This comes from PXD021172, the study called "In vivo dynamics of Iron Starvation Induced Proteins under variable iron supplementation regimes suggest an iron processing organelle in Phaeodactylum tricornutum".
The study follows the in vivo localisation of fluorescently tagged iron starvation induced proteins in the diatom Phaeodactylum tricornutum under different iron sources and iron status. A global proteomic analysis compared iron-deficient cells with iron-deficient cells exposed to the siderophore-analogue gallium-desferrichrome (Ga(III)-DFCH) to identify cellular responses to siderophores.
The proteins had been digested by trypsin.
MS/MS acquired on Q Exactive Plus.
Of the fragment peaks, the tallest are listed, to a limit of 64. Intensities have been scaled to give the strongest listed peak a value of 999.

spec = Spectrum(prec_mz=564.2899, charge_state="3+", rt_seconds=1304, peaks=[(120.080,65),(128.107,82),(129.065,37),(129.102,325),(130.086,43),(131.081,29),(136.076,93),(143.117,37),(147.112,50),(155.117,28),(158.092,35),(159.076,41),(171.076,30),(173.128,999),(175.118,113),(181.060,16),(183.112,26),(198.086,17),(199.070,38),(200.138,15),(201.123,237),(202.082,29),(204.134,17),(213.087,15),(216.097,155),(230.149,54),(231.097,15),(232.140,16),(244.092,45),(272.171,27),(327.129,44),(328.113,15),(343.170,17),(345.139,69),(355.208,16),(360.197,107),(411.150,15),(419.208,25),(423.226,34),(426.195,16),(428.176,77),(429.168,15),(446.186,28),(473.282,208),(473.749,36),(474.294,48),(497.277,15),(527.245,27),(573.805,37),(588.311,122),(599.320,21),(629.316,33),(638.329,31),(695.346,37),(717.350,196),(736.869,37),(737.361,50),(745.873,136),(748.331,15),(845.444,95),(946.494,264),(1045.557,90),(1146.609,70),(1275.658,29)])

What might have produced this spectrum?
TVTNETVTKEDLGGAR [99%]

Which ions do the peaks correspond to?
129.065 int GA, 158.092 y1-NH3, 173.128 a2, 175.118 y1, 183.112 b2-H2O, 198.086 int TN-H2O, 201.123 b2, 213.087 int ET-H2O, 216.097 int TN, 230.149 int TK, 231.097 int ET, 244.092 int NE, 327.129 int TNE-H2O, 343.170 y4-NH3, 345.139 int TNE, 360.197 y4, 423.226 y8(2+), 446.186 int TNET, 473.282 y5, 473.749 y9(2+), 527.245 b5-H2O, 573.805 y11(2+), 588.311 y6, 638.329 y12(2+), 695.346 y13(2+), 717.350 y7, 736.869 y14-H2O(2+), 737.361 y14-NH3(2+), 745.873 y14(2+), 845.444 y8, 946.494 y9, 1045.557 y10, 1146.609 y11, 1275.658 y12

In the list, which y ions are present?
y1, y4, y5, y6, y7, y8, y9, y10, y11, y12, y13 and y14.

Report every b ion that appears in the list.
b2.

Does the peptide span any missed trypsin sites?
The sequence shows 1: after K9.